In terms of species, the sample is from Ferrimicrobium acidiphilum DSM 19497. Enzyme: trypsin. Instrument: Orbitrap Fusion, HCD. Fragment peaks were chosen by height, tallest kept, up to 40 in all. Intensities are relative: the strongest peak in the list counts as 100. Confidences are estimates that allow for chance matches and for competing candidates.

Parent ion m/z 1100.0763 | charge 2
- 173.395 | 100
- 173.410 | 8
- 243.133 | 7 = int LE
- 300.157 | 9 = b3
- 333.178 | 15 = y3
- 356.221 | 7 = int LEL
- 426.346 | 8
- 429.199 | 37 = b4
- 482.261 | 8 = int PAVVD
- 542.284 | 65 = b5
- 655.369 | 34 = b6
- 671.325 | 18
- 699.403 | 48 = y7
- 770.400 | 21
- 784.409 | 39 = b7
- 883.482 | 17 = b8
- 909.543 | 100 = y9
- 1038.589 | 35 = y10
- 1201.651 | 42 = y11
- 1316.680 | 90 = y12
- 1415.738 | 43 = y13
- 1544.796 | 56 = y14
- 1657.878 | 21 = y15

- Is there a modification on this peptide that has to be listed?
  No, there is none to report.

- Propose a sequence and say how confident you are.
  DALELIEVDYEPLPAVVDAK
How sure: confident, 99%